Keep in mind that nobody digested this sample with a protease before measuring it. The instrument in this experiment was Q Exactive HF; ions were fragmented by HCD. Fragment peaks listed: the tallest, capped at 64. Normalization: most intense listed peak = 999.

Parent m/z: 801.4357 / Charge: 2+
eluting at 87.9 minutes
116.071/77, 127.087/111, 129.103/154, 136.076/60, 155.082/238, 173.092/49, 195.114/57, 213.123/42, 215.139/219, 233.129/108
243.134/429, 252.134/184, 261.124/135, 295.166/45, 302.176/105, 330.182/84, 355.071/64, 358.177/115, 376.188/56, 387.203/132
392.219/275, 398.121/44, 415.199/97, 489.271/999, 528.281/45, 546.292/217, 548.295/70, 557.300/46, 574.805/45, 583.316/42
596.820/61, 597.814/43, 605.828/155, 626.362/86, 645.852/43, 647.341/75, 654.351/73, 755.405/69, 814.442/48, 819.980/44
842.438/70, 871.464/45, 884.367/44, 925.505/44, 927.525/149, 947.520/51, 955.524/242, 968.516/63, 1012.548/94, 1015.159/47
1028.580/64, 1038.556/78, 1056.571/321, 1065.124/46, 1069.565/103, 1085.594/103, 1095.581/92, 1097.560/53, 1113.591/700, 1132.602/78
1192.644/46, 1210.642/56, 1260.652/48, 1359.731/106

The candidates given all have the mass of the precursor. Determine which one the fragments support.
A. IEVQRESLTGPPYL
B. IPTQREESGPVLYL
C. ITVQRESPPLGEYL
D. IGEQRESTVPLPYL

Answer A: IEVQRESLTGPPYL.

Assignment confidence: almost certain, 99%
Peak labels:
int(GP-28)	127.09
immonium Y	136.08
int(GP)	155.08
int(PP)	195.11
a2	215.14
int(PY-28)	233.13
b2	243.13
int(GPP)	252.13
int(PY)	261.12
y2	295.17
int(PPY)	358.18
y3	392.22
int(GPPY)	415.20
y4	489.27
y5	546.29
b10-18^2+	548.30
b10^2+	557.30
b11-18^2+	596.82
b11^2+	605.83
b5	626.36
y6	647.34
b12^2+	654.35
b6	755.41
a7	814.44
b7	842.44
a8	927.53
b8	955.52
a9	1028.58
b9-18	1038.56
b9	1056.57
a10	1085.59
b10-18	1095.58
b10	1113.59
y10	1132.60
b11-18	1192.64
b11	1210.64
y11	1260.65
y12	1359.73